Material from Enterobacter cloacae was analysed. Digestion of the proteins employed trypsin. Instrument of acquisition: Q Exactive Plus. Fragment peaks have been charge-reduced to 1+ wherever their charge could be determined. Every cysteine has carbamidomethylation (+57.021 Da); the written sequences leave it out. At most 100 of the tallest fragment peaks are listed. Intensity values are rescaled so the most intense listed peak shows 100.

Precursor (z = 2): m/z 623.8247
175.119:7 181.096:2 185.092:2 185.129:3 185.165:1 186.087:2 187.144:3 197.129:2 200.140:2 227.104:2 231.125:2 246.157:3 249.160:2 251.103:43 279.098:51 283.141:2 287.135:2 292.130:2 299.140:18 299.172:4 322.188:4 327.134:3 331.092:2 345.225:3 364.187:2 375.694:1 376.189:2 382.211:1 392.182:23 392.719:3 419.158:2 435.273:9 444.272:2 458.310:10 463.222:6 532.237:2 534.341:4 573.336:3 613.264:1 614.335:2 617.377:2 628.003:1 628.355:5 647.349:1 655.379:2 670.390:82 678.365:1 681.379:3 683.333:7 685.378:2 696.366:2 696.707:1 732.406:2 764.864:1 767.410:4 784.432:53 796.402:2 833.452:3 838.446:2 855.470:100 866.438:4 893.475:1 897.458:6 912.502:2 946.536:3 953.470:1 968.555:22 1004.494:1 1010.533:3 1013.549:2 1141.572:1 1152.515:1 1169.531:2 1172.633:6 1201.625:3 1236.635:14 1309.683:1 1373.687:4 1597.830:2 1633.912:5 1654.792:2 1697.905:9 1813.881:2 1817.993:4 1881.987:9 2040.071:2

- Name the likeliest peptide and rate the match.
  DYIANPDLVAR
P(correct): 0.99

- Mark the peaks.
    175.119 y1
  185.129 IA internal
  186.087 AN internal
  246.157 y2
  251.103 a2
  279.098 b2
  283.141 ANP internal
  299.172 IAN internal
  345.225 y3
  364.187 a3
  392.182 b3
  392.719 y7^2+
  458.310 y4
  463.222 b4
  573.336 y5
  670.390 y6
  767.410 y7-NH3
  784.432 y7
  838.446 y8-NH3
  855.470 y8
  968.555 y9

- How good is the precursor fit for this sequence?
  Error in ppm: -0.4 (calculated m/z 623.8250).

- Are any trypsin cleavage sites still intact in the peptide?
  None present.

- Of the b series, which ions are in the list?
  b2, b3 and b4.